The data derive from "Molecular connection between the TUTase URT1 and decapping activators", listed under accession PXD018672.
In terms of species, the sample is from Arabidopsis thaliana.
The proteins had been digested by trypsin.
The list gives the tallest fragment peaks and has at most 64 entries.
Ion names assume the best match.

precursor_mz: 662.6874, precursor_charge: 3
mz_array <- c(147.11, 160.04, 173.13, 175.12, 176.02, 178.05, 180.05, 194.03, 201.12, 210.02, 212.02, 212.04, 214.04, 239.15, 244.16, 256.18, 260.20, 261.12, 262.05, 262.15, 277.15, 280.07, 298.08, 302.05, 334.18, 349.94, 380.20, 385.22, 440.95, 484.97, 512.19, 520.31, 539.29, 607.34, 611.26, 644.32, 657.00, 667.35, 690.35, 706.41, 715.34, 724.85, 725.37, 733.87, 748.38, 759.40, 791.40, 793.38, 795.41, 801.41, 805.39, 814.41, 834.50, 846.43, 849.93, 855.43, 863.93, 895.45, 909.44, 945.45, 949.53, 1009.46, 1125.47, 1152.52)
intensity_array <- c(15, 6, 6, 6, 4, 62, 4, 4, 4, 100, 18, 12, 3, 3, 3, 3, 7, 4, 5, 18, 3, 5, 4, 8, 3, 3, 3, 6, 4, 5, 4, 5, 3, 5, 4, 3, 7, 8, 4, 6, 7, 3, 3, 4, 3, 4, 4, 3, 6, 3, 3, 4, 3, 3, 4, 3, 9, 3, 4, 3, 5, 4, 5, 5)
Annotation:
147.11 y1
260.20 y2
520.31 y4
607.34 y5
706.41 y6
834.50 y7
949.53 y8
801.41 y14 2+
256.18 b2
385.22 b3
539.29 b5
667.35 b6
334.18 b6 2+
795.41 b7
909.44 b8
1152.52 b10
690.35 b12 2+
733.87 b13 2+
863.93 b15 2+
239.15 b2-NH3
724.85 b13-H2O 2+
725.37 b13-NH3 2+
657.00 prec-NH3 3+
Sequences that fit: {"VREPGQQNQDKVSPYIK": 0.99}
Precursor mass error: +3.7 ppm; Explained intensity: 25%; Bonds covered: 13 of 16; Measured neutral mass: 1985.040 Da